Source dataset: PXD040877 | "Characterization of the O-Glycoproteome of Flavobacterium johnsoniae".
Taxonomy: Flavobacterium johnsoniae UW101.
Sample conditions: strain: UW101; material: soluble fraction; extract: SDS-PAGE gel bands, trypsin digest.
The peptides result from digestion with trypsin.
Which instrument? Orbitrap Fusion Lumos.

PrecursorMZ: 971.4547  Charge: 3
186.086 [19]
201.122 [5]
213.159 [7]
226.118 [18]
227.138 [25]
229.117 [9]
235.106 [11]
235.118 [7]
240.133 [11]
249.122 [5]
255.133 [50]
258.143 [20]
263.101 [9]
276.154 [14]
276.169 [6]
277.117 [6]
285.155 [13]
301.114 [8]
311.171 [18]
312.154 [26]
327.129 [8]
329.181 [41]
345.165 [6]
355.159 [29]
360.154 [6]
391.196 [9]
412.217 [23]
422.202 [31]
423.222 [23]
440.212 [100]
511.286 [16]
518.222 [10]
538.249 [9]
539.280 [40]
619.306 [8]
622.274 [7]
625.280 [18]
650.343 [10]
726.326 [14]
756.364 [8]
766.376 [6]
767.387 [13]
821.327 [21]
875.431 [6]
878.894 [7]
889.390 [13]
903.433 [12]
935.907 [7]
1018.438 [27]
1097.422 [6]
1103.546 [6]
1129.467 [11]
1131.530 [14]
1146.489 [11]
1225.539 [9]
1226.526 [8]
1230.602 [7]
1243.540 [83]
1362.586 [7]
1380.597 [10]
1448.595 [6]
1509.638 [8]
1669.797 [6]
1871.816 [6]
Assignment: [+26.0157]-LDGQVLDFKDFVEHPQEYTSDFEK, 0.90
PTMs: an acetaldehyde adduct on the N-terminus; Calculated mass: 2911.3552 Da; Matched intensity: 78%; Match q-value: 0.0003; Species: Flavobacterium johnsoniae; Measured neutral mass: 2911.342 Da
Labelled peaks: int(GQ) 186.086, int(LD-28) 201.122, int(VL) 213.159, int(PQ) 226.118, a2 227.138, int(LD) 229.117, int(DF-28) 235.106, int(HP) 235.118, int(FE-28) 249.122, b2 255.133, y2-18 258.143, int(DF) 263.101, y2 276.154, int(FK) 276.169, int(FE) 277.117, int(GQV) 285.155, int(DGQ) 301.114, b3 312.154, int(PQE) 355.159, int(DFK) 391.196, a4 412.217, b4-18 422.202, y3 423.222, b4 440.212, a5 511.286, int(PQEY) 518.222, y4 538.249, b5 539.280, y10^2 622.274, y5 625.280, y6 726.326, b7 767.387, b15-17^2 875.431, y7 889.390, y15^2 935.907, y8 1018.438, y9-17 1129.467, y9 1146.489, y10-18 1225.539, y10 1243.540, y11-18 1362.586, y11 1380.597, y12 1509.638